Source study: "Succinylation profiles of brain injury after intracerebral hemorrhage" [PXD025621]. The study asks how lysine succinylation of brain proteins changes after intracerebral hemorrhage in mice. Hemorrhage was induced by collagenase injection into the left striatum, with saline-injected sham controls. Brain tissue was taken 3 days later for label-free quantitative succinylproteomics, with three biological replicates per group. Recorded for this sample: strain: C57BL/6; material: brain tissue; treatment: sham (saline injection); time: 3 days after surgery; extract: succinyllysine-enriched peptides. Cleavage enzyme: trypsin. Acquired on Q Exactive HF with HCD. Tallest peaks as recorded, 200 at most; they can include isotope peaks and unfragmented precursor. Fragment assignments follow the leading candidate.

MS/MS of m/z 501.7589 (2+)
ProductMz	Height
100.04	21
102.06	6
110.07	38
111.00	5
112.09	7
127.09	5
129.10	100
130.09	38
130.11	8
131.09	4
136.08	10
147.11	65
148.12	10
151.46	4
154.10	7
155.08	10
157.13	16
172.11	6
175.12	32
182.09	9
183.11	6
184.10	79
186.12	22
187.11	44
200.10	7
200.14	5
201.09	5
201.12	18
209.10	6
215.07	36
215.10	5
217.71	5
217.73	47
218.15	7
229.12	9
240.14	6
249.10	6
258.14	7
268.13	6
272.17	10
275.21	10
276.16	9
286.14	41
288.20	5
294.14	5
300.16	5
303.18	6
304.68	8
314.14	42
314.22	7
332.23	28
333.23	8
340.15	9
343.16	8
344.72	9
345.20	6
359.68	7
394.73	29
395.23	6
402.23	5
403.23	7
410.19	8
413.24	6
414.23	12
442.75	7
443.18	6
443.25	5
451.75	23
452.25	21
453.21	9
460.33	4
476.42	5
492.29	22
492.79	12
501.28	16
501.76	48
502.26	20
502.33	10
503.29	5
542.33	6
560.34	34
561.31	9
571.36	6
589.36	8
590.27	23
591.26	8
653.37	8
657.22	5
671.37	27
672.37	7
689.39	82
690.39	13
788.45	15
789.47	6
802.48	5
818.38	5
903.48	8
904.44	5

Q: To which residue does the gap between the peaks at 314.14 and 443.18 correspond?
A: The peaks are 129.04 apart, matching glutamate (E) with residue mass 129.04.

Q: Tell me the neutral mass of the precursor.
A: Result 1001.503 Da; calc: (m/z − 1.00728) × 2.

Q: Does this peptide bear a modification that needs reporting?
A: Modified: yes (acetylation on the N-terminus and succinylation on K5).

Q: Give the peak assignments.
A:
100.04	b1
102.06	immonium E
129.10	y1-H2O
130.09	y1-NH3
130.11	y1-H2O 13C
131.09	y1-NH3 13C
147.11	y1
148.12	y1 13C
215.07	b2
275.21	y2
286.14	a3
314.14	b3
314.22	y3-H2O
332.23	y3
333.23	y3 13C
345.20	y5++
394.73	y6++
395.23	y6++ 13C
414.23	internal-K(succ)GK
443.18	b4
501.76	parent++
502.26	parent++ 13C
542.33	y4-H2O
560.34	y4
671.37	y5-H2O
672.37	y5-H2O 13C
689.39	y5
690.39	y5 13C
788.45	y6
903.48	y7

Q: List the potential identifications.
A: (ac)-GDVEK(succ)GKK
Probability: 99%

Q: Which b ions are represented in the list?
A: b1, b2, b3 and b4.

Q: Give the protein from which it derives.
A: Cytochrome c, somatic (Cycs, P62897), residues 2 to 9; number of other genes with the same peptide: 2.

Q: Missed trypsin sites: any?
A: Total missed: 1 (after K7).